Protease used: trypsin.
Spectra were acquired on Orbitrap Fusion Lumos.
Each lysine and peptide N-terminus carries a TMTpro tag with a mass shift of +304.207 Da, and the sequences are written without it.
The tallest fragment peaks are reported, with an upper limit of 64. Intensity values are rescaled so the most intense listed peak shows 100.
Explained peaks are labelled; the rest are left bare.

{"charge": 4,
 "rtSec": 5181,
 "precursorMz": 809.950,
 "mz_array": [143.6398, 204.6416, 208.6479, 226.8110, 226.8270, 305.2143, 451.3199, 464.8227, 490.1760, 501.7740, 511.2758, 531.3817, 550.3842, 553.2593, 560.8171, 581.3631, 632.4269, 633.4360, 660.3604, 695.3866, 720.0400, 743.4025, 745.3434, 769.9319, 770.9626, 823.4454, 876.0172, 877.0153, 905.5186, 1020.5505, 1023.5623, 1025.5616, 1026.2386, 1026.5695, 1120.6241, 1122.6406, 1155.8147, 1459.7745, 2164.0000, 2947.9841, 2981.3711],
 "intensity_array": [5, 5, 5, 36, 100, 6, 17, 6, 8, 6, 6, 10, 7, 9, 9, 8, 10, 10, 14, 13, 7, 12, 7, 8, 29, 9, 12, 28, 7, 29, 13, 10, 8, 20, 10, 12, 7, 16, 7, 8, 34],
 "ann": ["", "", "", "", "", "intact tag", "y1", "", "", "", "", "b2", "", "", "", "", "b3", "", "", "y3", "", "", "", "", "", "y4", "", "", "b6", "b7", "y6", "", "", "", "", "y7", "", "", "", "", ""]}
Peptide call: LLTGTDDVQAIPVESASIVSLQDEK
Confidence: very likely
Other contenders: none found
Modified residues: only the fixed ones
Calculated mass: 3235.7684 Da
Share of listed intensity explained: 22%
Cleavages seen: 9 of 24
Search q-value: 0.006
Order taken from the database: L1-L2, G4-D6, V8-I18, S20-L21, D23-E24